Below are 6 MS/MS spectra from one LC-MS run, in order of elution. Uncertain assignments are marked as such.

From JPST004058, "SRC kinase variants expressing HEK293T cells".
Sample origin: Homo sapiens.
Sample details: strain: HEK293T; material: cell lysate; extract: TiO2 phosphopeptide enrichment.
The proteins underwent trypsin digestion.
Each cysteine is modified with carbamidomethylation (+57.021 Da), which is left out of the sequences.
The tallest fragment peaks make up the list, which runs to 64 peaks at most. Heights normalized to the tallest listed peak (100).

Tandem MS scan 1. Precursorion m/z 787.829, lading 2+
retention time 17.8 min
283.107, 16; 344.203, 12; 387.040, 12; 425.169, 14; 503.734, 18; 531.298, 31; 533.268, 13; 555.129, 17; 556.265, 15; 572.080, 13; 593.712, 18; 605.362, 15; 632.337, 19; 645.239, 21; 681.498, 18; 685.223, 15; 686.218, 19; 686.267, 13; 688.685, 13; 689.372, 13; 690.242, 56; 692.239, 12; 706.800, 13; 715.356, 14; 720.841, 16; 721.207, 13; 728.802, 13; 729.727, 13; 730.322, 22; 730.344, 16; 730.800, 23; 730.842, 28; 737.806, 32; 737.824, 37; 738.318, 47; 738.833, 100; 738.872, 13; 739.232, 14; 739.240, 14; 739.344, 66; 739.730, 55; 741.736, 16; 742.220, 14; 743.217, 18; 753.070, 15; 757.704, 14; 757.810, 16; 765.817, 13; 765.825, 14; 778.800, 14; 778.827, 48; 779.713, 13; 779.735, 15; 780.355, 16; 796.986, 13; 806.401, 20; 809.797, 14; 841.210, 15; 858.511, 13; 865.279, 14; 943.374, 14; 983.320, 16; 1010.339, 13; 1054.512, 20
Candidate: HS[+79.9663]SETFSSTPSATR
Estimated confidence: 55%
Next best: HSS[+79.9663]ETFSSTPSATR 30%
Localization is not certain.
Fragment matches for the first candidate:
738.833 → precursor-H3PO4²⁺
778.827 → precursor-H2O²⁺
531.298 → y5
1054.512 → y10
806.401 → y8
632.337 → y6

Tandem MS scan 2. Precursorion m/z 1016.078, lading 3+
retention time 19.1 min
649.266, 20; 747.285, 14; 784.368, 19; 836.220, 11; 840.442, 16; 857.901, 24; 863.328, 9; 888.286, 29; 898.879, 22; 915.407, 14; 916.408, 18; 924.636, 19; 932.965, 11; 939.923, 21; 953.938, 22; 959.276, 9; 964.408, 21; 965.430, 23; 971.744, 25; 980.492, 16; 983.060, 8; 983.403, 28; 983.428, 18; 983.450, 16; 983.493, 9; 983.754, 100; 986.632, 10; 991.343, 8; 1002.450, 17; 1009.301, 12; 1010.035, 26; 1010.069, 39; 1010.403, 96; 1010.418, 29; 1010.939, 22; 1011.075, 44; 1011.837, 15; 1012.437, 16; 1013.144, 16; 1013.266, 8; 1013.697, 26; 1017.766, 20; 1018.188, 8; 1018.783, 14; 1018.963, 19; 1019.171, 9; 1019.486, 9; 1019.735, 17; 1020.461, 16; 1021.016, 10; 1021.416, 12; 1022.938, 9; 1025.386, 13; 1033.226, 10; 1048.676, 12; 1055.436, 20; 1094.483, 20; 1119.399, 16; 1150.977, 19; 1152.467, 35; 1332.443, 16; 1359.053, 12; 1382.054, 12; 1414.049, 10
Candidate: EEEDKDDEEKPKIEDVGSDEEDDS[+79.9663]GK
Estimated confidence: 35%
Next best: EEEDKDDEEKPKIEDVGS[+79.9663]DEEDDSGK 25%; something else 40%
Localization is not certain.
Fragment matches for the first candidate:
1010.403 → precursor-NH3³⁺
1010.069 → precursor-H2O³⁺
983.403 → precursor-H3PO4³⁺
857.901 → b14²⁺
964.408 → y17²⁺
1094.483 → b19²⁺
1150.977 → y20²⁺
784.368 → b13-H2O²⁺
1332.443 → y12
1119.399 → b9
915.407 → b15²⁺

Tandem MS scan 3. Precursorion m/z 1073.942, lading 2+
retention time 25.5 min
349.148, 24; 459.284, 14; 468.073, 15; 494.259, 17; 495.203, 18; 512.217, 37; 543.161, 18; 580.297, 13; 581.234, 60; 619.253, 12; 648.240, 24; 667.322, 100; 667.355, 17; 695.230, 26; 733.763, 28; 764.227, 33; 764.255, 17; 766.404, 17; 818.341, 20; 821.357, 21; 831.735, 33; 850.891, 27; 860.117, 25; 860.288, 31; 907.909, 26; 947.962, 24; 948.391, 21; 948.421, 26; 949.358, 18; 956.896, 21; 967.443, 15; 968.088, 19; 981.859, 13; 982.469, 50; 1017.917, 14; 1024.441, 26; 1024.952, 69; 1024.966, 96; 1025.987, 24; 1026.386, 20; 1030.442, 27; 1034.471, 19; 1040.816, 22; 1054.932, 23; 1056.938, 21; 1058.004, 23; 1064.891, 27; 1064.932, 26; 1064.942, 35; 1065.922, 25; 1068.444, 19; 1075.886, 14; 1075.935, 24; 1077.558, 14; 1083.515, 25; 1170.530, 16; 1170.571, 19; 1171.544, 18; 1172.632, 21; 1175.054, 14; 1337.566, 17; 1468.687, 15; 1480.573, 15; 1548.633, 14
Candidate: SFNYS[+79.9663]PNSSTSEVSSTSASK
Estimated confidence: 85%
Next best: SFNYSPNS[+79.9663]STSEVSSTSASK 15%
Localization is not certain.
Theoretical neutral mass: 2145.8740 Da
Fragment matches for the first candidate:
667.322 → y7
1024.952 → precursor-H3PO4²⁺
581.234 → b5-H3PO4
982.469 → y10
512.217 → b4
1064.942 → precursor-H2O²⁺
850.891 → y17-H3PO4²⁺
1030.442 → y19²⁺
907.909 → y18-H3PO4²⁺
1083.515 → y11
349.148 → b3
956.896 → y18²⁺
948.391 → y18-NH3²⁺
818.341 → y16²⁺
1171.544 → y12 M+1
766.404 → y8
1170.530 → y12
1468.687 → y15
1480.573 → b13
580.297 → y6

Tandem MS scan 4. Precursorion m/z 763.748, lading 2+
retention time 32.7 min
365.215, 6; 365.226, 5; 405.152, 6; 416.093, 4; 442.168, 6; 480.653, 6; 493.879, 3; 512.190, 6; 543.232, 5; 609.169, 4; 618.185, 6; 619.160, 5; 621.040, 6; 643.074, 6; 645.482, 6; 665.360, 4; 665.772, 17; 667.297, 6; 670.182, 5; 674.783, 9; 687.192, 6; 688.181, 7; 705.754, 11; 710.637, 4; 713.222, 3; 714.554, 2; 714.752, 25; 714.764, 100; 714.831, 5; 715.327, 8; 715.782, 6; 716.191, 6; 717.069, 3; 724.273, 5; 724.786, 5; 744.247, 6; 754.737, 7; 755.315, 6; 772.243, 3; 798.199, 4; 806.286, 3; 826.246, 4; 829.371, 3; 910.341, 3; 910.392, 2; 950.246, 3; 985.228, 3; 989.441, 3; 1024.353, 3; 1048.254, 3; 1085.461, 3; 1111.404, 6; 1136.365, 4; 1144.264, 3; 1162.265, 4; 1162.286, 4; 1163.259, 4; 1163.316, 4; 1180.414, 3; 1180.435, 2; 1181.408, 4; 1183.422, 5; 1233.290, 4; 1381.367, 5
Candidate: [-17.0265]-QHS[+79.9663]SDS[+79.9663]FDDAFK
Estimated confidence: 45%
Next best: [-17.0265]-QHS[+79.9663]S[+79.9663]DSFDDAFK 30%; [-17.0265]-QHSS[+79.9663]DS[+79.9663]FDDAFK 15%
Localization is not certain.
Fragment matches for the first candidate:
714.764 → precursor-H3PO4²⁺
754.737 → precursor-H2O²⁺
1111.404 → y9
365.215 → y3
405.152 → b4-H3PO4
416.093 → b3
1181.408 → y10-H3PO4 M+1
1162.286 → b9
1233.290 → b10
1180.414 → y10-H3PO4
1024.353 → y8
1144.264 → b9-H2O

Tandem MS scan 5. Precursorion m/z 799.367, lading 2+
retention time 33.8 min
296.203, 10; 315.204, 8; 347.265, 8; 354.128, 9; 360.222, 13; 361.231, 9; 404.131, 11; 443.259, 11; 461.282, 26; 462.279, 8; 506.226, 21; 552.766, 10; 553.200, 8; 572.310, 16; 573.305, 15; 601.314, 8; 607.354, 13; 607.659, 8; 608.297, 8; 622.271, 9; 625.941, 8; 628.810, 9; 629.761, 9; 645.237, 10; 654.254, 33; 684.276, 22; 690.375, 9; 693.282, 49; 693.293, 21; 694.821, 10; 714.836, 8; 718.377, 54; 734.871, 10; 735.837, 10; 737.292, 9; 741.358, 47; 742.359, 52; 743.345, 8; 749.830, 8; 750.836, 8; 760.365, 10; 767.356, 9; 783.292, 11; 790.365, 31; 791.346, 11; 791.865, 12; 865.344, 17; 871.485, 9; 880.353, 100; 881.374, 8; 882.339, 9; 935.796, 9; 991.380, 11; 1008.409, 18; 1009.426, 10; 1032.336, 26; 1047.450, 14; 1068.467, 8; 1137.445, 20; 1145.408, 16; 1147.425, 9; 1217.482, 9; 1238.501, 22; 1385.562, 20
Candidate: VLFTEQPETY[+79.9663]YK
Estimated confidence: 50%
Next best: VLFTEQPETYY[+79.9663]K 45%
Localization is not certain.
Fragment matches for the first candidate:
880.353 → y6
718.377 → b6
693.282 → y10²⁺
654.254 → y4
790.365 → precursor-H2O²⁺
461.282 → b4
684.276 → y10-H2O²⁺
1238.501 → y9
506.226 → int FTEQ
1385.562 → y10
1137.445 → y8
1008.409 → y7
572.310 → b5-H2O
360.222 → b3
443.259 → b4-H2O
991.380 → y7-NH3
783.292 → y5
749.830 → y11²⁺
553.200 → y3

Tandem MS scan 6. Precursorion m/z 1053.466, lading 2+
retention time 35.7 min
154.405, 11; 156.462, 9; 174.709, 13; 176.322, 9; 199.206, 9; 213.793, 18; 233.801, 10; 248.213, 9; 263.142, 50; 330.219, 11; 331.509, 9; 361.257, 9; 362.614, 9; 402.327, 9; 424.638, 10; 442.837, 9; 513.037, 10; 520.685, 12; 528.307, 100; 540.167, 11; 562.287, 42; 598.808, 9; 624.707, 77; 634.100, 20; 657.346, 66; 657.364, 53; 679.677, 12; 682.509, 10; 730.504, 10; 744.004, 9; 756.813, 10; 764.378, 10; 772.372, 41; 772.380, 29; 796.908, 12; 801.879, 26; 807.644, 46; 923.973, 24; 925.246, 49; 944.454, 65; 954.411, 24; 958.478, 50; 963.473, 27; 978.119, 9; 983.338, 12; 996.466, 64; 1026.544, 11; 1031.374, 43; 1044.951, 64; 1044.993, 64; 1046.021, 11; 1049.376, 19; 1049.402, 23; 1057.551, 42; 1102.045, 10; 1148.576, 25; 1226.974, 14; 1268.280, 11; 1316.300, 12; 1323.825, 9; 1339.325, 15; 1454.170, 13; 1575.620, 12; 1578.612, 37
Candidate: ISDVIEDSVVEDY[+79.9663]NSVDK
Estimated confidence: 90%
Theoretical neutral mass: 2104.9089 Da
Fragment matches:
528.307 → b5
657.346 → b6
1044.951 → precursor-NH3²⁺
958.478 → b9
1031.374 → y8-H2O
562.287 → y5
1057.551 → b10
772.372 → b7
1578.612 → y13
1049.376 → y8